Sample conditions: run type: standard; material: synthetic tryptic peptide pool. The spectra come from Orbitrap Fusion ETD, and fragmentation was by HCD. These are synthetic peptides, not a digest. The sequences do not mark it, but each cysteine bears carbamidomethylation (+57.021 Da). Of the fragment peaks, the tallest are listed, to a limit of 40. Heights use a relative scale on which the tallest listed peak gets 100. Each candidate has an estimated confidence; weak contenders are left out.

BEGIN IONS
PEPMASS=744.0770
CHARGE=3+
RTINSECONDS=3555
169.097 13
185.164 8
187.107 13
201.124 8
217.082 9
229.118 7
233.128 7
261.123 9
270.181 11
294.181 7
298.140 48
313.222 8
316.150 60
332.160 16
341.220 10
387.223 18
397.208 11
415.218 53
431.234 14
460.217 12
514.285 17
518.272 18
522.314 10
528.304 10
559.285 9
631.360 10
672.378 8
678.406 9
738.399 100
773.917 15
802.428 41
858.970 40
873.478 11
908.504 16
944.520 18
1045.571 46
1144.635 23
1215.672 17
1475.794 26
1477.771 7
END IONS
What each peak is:
* 169.097 = b2-H2O
* 187.107 = b2
* 201.124 = internal VT
* 217.082 = internal SE
* 229.118 = internal EV
* 233.128 = internal PY-CO
* 261.123 = internal PY
* 270.181 = internal VIG
* 294.181 = y2
* 298.140 = b3-H2O
* 316.150 = b3
* 332.160 = internal APY
* 341.220 = internal VIGA
* 387.223 = a4
* 397.208 = b4-H2O
* 415.218 = b4
* 431.234 = internal PYAV
* 514.285 = b5
* 518.272 = y4
* 631.360 = y5
* 738.399 = y13++
* 773.917 = y14++
* 802.428 = y15++
* 858.970 = y16++
* 873.478 = y7
* 908.504 = y17++
* 944.520 = y8
* 1045.571 = y9
* 1144.635 = y10
* 1215.672 = y11
* 1475.794 = y13
Match: VSEVVIGAPYAVTAELLSHFK - 99%
Modified residues: none | Molecular formula: C104H164N24O30 | Theoretical neutral mass: 2229.2045 Da | Cleavages seen: 15 of 20 | Order not fixed by the main ion series: V1-S2, P9-Y10, E15-L16, S18-H19, F20-K21